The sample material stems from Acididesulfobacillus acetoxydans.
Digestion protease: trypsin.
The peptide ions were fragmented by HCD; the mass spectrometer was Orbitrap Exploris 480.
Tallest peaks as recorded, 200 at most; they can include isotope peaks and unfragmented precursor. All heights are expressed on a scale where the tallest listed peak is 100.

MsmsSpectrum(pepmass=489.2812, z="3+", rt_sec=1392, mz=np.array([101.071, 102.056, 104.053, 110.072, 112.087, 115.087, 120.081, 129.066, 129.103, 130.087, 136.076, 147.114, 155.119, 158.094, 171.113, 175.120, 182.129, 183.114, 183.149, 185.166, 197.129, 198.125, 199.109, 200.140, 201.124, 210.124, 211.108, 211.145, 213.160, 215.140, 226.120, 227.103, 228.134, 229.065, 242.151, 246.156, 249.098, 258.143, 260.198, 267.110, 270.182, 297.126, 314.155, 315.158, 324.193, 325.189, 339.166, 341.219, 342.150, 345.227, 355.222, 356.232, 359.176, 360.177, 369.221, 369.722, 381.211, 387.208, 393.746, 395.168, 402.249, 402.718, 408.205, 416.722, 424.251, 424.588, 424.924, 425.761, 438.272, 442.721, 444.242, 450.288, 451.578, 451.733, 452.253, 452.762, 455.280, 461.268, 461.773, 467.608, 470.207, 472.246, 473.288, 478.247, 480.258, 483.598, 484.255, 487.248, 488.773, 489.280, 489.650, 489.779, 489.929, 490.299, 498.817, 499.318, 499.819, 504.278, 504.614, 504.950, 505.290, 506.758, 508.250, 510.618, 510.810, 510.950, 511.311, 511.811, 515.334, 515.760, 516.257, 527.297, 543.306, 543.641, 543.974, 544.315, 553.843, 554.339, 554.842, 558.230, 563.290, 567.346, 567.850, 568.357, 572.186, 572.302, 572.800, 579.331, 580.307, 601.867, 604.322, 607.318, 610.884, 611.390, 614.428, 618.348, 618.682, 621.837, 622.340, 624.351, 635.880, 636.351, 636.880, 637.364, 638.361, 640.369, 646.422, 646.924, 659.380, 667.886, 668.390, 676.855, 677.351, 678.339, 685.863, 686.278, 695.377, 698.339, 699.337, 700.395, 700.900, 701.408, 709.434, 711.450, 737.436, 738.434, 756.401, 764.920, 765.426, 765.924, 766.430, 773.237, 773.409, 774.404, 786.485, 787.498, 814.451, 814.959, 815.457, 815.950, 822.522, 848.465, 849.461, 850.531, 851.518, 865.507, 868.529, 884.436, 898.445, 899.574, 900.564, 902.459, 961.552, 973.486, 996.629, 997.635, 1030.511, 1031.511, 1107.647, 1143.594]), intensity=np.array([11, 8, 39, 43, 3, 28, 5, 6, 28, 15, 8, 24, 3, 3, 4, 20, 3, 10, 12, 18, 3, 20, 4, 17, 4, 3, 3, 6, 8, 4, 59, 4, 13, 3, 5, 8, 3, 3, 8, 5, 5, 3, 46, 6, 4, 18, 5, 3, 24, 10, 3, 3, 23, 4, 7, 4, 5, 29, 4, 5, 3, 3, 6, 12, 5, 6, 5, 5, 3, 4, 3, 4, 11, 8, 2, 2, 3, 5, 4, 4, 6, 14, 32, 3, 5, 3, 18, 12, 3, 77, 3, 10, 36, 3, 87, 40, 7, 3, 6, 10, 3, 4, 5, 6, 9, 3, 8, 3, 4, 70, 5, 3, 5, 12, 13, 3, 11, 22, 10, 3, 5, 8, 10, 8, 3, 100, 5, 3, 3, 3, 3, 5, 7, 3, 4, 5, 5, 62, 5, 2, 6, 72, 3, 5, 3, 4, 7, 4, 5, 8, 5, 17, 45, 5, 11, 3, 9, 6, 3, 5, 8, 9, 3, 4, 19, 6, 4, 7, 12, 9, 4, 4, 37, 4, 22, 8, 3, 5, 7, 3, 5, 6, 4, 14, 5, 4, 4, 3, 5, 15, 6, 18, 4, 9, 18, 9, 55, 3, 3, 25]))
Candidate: MNIQ(-17.03)PLGDRVVIK (prob. 85%)
PTMs: ammonia loss on Q4; Chemical formula: C65H112N18O18S; Error: +6.5 ppm; Explained intensity: 24%; Bond coverage: 9 of 12; Protein: Co-chaperonin GroES (groES, A0A8S0XB40); Taxon: Acididesulfobacillus acetoxydans; Order not shown by the fragments: G7-D8, R9-V11
Interpreted peaks: 147.114: y1, 260.198: y2, 614.428: y5, 786.485: y7, 393.746: y7^2, 899.574: y8, 450.288: y8^2, 996.629: y9, 498.817: y9^2, 1107.647: y10, 554.339: y10^2, 610.884: y11^2, 667.886: y12^2, 359.176: b3, 470.207: b4, 129.103: y1-H2O, 130.087: y1-NH3, 711.450: y6-H2O, 356.232: y6-H2O^2, 601.867: y11-H2O^2, 659.380: y12-NH3^2, 229.065: b2-NH3, 342.150: b3-NH3, 483.598: precursor-NH3^3, 489.280: precursor^3, 104.053: imm(M), 112.087: imm(R-NH3), 360.177: b3 isotope, 499.318: y9^2 isotope, 499.819: y9^2 2nd isotope, 554.842: y10^2 isotope, 611.390: y11^2 isotope, 668.390: y12^2 isotope, 997.635: y9 isotope